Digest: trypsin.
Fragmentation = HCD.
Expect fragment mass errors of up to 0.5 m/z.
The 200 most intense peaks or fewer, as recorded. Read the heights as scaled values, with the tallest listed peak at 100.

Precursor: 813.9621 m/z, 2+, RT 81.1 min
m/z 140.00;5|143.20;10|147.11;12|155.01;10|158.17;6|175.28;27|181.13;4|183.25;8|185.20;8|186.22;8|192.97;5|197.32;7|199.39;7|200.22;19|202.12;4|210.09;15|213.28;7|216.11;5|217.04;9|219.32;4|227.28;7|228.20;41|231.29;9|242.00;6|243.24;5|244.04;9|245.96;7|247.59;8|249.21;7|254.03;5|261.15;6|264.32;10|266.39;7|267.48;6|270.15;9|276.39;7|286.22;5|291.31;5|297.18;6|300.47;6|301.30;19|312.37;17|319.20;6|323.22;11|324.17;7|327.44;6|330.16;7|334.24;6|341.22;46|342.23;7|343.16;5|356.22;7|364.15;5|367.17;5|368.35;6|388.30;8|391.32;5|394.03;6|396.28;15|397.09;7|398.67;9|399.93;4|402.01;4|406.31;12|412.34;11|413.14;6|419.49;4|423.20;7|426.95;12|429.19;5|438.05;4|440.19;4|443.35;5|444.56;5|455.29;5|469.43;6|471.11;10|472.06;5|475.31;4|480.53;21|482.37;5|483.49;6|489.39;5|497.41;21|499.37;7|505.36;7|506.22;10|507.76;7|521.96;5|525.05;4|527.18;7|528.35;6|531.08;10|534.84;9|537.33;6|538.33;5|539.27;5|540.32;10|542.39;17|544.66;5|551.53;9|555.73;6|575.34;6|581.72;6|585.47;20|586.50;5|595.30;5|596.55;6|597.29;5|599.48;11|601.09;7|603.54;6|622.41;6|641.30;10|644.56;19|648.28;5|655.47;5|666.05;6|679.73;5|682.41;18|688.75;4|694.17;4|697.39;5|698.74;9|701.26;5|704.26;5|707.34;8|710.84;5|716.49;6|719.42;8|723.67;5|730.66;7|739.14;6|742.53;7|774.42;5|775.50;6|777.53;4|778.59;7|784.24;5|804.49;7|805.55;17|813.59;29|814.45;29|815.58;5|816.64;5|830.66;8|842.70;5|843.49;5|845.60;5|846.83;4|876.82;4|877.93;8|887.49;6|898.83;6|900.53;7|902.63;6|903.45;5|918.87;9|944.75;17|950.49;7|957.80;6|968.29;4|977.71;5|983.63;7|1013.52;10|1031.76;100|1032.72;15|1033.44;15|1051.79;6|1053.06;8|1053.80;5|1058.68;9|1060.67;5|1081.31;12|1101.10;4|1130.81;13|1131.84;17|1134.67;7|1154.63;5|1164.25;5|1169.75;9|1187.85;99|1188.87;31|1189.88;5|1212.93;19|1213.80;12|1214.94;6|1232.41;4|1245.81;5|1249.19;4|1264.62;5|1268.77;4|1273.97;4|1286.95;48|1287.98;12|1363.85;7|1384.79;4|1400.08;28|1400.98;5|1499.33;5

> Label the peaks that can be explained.
  175.28 y1+
  644.56 y6+
  830.66 y8+
  944.75 y10+
  1031.76 y11+
  1130.81 y12+
  1187.85 y13+
  1286.95 y14+
  1400.08 y15+
  228.20 b2+
  341.22 b3+
  497.41 b5+
  596.55 b6+
  983.63 b11+
  1169.75 b13+
  480.53 b5-NH3+
  723.67 b8-NH3+
  200.22 a2+
  412.34 a4+
  1032.72 y11+ isotope
  1188.87 y13+ isotope
  1287.98 y14+ isotope
  1400.98 y15+ isotope

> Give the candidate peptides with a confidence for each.
1) QVLVGVSGGADSVGLLR, 99%

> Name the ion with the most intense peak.
The signal at m/z 1031.76 corresponds to y11+, namely the last 11 residues (SGGADSVGLLR), charge 1+.

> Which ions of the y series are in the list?
y1, y6, y8, y10, y11, y12, y13, y14 and y15.